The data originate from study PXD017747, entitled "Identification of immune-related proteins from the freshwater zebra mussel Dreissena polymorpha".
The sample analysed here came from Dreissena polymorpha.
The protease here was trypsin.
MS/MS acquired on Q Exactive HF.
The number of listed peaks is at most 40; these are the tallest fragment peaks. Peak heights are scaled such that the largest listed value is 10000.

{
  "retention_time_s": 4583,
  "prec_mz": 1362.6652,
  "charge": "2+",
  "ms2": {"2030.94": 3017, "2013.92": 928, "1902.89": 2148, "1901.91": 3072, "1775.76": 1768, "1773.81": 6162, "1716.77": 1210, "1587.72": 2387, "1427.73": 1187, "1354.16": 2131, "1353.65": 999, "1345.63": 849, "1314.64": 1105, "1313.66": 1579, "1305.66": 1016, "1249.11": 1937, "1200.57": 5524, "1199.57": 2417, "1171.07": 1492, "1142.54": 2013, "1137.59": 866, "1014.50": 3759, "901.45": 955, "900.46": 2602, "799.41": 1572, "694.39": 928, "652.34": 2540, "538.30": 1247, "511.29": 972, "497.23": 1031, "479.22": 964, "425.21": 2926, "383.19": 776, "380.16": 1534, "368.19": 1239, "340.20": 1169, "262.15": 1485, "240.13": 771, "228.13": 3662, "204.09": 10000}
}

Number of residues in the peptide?
24 residues in total.

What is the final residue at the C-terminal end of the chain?
Arginine, symbol R.

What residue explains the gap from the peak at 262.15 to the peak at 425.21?
A gap of 163.06 fits tyrosine (Y), residue mass 163.06.

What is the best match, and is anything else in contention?
VQVGGPGVEKGEC(cam)NLWNTFNIYSR (high)

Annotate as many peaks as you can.
228.13 [b2+]; 262.15 [y2+]; 383.19 [int PGVE]; 425.21 [y3+]; 511.29 [int PGVEK]; 538.30 [b6+]; 652.34 [y5+]; 694.39 [b8+]; 799.41 [y6+]; 900.46 [y7+]; 1014.50 [y8+]; 1137.59 [b12+]; 1142.54 [y19++]; 1171.07 [y20++]; 1199.57 [y21++]; 1200.57 [y9+]; 1249.11 [y22++]; 1313.66 [y10+]; 1353.65 [parent-H2O++]; 1354.16 [parent-NH3++]; 1427.73 [y11+]; 1587.72 [y12+]; 1716.77 [y13+]; 1773.81 [y14+]; 1901.91 [y15+]; 2013.92 [y16-NH3+]; 2030.94 [y16+]

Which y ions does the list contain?
y2, y3, y5, y6, y7, y8, y9, y10, y11, y12, y13, y14, y15, y16, y19, y20, y21 and y22.

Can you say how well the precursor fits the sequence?
Taking 1362.6636 as the calculated m/z, the error equals +1.2 ppm.